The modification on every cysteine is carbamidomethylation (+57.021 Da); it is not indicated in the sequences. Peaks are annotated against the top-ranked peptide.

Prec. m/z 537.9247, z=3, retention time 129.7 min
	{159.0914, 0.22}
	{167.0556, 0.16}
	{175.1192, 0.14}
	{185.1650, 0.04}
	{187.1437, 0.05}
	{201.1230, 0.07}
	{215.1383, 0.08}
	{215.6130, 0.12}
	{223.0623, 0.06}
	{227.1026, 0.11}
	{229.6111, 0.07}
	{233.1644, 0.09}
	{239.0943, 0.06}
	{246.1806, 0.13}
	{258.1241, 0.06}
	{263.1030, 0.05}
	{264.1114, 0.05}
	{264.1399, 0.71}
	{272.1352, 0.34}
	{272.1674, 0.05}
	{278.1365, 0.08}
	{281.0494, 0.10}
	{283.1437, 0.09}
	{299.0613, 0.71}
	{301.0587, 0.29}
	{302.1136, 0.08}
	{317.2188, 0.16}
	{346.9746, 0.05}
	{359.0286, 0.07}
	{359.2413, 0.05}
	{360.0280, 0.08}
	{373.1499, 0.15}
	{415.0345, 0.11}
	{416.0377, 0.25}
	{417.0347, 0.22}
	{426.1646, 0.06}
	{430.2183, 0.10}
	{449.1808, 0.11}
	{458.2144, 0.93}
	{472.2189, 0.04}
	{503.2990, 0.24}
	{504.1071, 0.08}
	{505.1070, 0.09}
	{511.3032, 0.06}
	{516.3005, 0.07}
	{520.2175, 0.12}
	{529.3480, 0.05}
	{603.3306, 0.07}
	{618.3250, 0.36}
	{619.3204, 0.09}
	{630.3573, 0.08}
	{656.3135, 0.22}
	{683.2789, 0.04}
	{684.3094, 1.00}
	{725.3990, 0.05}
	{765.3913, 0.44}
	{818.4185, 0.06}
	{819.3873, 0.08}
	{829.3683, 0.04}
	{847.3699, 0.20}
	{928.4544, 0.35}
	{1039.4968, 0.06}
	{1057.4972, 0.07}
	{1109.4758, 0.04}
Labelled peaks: [(246.18, "y2 +VK"), (317.22, "y3 +A"), (503.30, "y4 +W"), (618.33, "y5 +D"), (765.39, "y6 +F"), (928.45, "y7 +Y"), (1057.50, "y8 +E"), (272.14, "b2 +RD"), (458.21, "b3 +W"), (229.61, "b3(2+)"), (278.14, "b4(2+) +P"), (684.31, "b5 +E"), (847.37, "b6 +Y"), (1109.48, "b8 +FD"), (1039.50, "y8-H2O"), (829.37, "b6-H2O"), (430.22, "a3"), (656.31, "a5"), (227.10, "internal PE"), (258.12, "internal WA"), (263.10, "internal FD"), (302.11, "internal DW"), (373.15, "internal DWA"), (426.16, "internal YFD"), (449.18, "internal FDW"), (472.22, "internal DWAV"), (520.22, "internal FDWA"), (159.09, "immonium W")]
ID: RDWPEYFDWAVK (99%)
Modified residues: none; Formula: C78H102N18O20; Monoisotopic mass: 1610.7518 Da; Mass error: +0.3 ppm; Intensity explained: 56%; Taxon: Aquifex aeolicus; Order not fixed by the main ion series: R1-D2, V11-K12

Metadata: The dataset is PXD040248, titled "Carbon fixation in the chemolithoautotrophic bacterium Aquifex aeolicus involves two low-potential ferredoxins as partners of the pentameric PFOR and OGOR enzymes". This one is from Aquifex aeolicus. Cells lysed, total soluble and membrane proteins solubilised in 5% SDS, trypsin digested on S-Trap micro columns; nano-LC C18 (EASY-spray) on Q Exactive Plus, top-10 data-dependent acquisition, Proteome Discoverer/Sequest search. Conditions of this sample: strain: VF5; material: cells; medium: SME mineral medium with thiosulfate under H2/CO2; time: late exponential phase; extract: total protein extract (5% SDS), S-Trap digestion. The digestion used trypsin. Tandem mass spectra were obtained by HCD.